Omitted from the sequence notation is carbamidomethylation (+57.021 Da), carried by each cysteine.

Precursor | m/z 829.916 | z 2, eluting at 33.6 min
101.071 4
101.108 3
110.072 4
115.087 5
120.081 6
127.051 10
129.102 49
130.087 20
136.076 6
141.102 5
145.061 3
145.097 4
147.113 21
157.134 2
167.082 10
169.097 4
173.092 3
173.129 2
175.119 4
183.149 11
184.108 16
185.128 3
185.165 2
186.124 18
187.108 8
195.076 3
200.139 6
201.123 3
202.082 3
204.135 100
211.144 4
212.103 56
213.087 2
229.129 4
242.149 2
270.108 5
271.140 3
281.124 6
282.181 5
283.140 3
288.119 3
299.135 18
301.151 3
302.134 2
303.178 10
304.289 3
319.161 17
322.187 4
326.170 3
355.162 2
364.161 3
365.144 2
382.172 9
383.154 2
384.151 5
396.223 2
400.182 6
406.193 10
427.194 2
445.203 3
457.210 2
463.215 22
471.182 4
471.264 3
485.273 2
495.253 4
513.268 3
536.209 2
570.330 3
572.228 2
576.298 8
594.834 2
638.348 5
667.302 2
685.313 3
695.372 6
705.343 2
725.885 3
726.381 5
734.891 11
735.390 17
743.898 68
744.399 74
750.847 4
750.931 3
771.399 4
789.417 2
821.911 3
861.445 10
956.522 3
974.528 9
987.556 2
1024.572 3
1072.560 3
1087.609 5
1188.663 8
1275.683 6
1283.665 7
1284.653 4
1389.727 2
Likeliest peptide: GDPNSTIIRELGSDGK - 0.90
Monoisotopic mass: 1657.8271 Da; Share of listed intensity explained: 74%; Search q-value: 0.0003; Order not fixed by the main ion series: G1-D2
Peak labels: 101.108 K immonium | 129.102 y1-H2O | 130.087 y1-NH3 | 145.061 a2 | 147.113 y1 | 184.108 int(PN-CO) | 186.124 y2-H2O | 187.108 y2-NH3 | 202.082 int(NS) | 204.135 y2 | 212.103 int(PN) | 213.087 int(DP) | 270.108 b3 | 281.124 int(PNS-H2O) | 299.135 int(PNS) | 301.151 y3-H2O | 302.134 y3-NH3 | 319.161 y3 | 384.151 b4 | 400.182 int(PNST) | 406.193 y4 | 445.203 y5-H2O | 463.215 y5 | 471.182 b5 | 513.268 int(PNSTI) | 572.228 b6 | 576.298 y6 | 594.834 y11^2+ | 638.348 y12^2+ | 667.302 b7-H2O | 685.313 b7 | 695.372 y13^2+ | 705.343 y7 | 734.891 y14-H2O^2+ | 735.390 y14-NH3^2+ | 743.898 y14^2+ | 744.399 y14^2+ 13C | 861.445 y8 | 956.522 y9-H2O | 974.528 y9 | 1087.609 y10 | 1188.663 y11 | 1275.683 y12 | 1389.727 y13

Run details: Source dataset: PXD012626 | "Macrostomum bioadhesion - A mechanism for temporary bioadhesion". In terms of species, the sample is from Macrostomum lignano. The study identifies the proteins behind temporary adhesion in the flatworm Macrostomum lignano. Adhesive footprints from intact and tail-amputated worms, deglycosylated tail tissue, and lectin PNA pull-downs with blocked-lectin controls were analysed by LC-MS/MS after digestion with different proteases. The sample: strain: DV1. Protein cleavage by trypsin. MS instrument: Q Exactive | fragmentation: HCD.